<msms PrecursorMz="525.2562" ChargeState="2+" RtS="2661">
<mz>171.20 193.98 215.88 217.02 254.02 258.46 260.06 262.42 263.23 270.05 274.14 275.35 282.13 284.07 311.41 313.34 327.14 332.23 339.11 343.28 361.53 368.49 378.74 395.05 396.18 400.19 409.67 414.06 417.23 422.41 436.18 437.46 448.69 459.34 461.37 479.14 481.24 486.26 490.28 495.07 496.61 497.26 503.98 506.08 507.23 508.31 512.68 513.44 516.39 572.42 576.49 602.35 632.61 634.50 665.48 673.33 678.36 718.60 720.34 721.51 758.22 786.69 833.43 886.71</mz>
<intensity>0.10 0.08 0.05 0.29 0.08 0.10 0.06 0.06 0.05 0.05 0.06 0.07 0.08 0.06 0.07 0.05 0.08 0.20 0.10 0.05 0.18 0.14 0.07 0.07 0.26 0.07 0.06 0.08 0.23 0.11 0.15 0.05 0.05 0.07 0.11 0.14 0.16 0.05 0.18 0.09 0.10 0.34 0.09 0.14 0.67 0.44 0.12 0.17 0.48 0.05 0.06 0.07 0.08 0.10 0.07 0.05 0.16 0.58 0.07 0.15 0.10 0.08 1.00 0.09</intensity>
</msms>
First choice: SEDPFLWR
Probability correct: 0.98
PTMs: none
Elemental formula: C49H68N12O14
Precursor mass error: +0.0 ppm
Explained intensity: 34%
Bond coverage: 5 of 7
Precursor neutral mass: 1048.498 Da
Fragment annotation:
- b2, 217.02
- y4++, 311.41
- b3, 332.23
- y2-H2O, 343.28
- y2, 361.53
- y6++, 417.23
- precursor-H2O++, 516.39
- b5, 576.49
- y5, 718.60
- y6, 833.43

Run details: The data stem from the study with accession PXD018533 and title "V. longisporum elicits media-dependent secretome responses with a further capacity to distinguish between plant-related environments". The biological source of the sample is Verticillium longisporum. The sample: strain: Vl43; material: culture supernatant (exoproteome); medium: simulated xylem medium; time: 4 days in test medium after 4 days pre-culture. The protease used was trypsin. Acquisition: CID on LTQ Orbitrap Velos. The fragment scans are low resolution (about ±0.5 m/z).